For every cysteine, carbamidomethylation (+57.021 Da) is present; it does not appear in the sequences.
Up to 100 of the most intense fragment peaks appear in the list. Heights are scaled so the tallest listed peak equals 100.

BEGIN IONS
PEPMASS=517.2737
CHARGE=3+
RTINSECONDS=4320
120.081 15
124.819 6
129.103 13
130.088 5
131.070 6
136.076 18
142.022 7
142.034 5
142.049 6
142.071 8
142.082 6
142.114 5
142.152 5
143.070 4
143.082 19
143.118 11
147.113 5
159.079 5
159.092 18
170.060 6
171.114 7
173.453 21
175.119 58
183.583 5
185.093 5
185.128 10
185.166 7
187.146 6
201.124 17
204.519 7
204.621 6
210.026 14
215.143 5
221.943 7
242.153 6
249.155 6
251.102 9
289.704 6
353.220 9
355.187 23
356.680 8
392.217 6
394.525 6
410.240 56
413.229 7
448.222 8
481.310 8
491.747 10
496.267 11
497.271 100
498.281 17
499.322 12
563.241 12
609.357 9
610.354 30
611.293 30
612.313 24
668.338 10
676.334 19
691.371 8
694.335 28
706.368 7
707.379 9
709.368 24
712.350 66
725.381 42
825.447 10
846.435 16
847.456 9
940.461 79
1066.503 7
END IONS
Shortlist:
  LR[Label:13C(6)15N(4)]DTDTLDLSGPAR[Label:13C(6)15N(4)] (prob. 99%)
Modified residues: a heavy SILAC label on R2 and a heavy SILAC label on R14; Monoisotopic mass: 1548.8011 Da; Precursor error: -1.2 ppm; Share of listed intensity explained: 46%; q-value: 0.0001; Source protein: Pre-mRNA-splicing factor ATP-dependent RNA helicase DHX16 (DHX16, O60231)
What each peak is:
| m/z | ion |
|---|---|
| 185.128 | y1 |
| 353.220 | y3 |
| 410.240 | y4 |
| 497.271 | y5 |
| 610.354 | y6 |
| 725.381 | y7 |
| 496.267 | b4 |
| 611.293 | b5 |
| 712.350 | b6 |
| 356.680 | b6^2+ |
| 825.447 | b7 |
| 940.461 | b8 |
| 707.379 | y7-18 |
| 694.335 | b6-18 |
| 201.124 | internal LS |

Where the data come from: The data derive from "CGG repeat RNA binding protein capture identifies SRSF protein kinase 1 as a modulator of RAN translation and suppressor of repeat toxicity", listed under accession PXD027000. Sample organism: Homo sapiens. Sample details: strain: HEK293T; material: cells; extract: FLAG pull-down of PP7-tagged RNA. The digest was prepared with trypsin. Instrument = Orbitrap Fusion; fragmentation = HCD.